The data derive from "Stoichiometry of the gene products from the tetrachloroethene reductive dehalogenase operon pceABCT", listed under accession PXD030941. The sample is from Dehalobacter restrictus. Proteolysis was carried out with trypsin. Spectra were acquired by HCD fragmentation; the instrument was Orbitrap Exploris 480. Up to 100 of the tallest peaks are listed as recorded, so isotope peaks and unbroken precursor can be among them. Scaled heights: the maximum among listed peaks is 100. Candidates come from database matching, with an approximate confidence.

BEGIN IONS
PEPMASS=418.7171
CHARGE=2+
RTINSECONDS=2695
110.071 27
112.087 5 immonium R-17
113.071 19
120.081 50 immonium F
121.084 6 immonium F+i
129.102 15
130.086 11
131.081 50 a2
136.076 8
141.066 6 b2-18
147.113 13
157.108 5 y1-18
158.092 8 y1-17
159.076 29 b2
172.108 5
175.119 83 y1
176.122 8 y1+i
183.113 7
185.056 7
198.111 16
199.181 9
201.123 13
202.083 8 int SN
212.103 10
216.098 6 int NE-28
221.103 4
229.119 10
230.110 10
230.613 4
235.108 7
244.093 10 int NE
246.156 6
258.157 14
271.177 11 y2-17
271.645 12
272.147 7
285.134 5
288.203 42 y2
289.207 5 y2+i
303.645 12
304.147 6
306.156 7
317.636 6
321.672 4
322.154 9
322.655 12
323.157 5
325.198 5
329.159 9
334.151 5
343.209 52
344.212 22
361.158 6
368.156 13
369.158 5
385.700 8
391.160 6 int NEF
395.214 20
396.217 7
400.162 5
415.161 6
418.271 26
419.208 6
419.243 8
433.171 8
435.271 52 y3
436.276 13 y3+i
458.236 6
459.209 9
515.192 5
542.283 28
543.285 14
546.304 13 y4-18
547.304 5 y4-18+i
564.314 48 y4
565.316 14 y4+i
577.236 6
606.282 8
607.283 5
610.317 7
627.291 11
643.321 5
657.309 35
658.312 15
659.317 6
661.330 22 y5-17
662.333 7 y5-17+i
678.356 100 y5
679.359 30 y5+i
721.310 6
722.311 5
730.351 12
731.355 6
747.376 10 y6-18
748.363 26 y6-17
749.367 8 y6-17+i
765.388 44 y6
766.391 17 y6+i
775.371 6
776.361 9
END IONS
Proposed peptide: ASNEFLR (confidence 99%)
Chemical formula: C36H57N11O12
Theoretical neutral mass: 835.4188 Da
Mass error: +1.0 ppm
Intensity explained: 51%
Cleavages seen: 6 of 6
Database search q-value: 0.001
Measured neutral mass: 835.420 Da
Probable second peptide in the scan: TEHM(+15.99)FMDPAR/3 at m/z 417.51, with y2 246.156, y3 343.209, b3 368.156, y4 458.236, b4 515.192